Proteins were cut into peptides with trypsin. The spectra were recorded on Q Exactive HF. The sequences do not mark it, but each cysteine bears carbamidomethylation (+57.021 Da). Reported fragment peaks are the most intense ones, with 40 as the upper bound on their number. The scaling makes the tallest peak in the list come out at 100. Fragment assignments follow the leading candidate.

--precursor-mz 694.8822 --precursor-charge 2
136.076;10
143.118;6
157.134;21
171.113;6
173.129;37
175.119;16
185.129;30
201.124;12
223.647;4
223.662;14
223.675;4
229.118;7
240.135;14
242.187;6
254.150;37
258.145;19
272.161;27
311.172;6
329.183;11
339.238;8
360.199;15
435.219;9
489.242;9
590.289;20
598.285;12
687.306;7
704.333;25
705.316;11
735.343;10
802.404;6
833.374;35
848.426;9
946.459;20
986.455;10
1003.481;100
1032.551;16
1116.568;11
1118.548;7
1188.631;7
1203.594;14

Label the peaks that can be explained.
y4 435.219
y5 +Y 598.285
y6 +H 735.343
y7 +L 848.426
y9 +AI 1032.551
y11 +GV 1188.631
b2 +VT 201.124
b3 +G 258.145
b3-18 240.135
a2 173.129
internal TGVA 329.183
immonium Y 136.076

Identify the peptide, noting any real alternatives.
VTGVAILHYSNSK
Assignment confidence: confident
Other possibilities: none found
Likely co-fragmented peptide: LASIGLENTEANR (2+), giving y1 175.119, b2 185.129, b3 272.161, y3 360.199, y4 489.242, y5 590.289, y6 704.333, y7 833.374, y8 946.459, y9 1003.481, y10 1116.568, y11 1203.594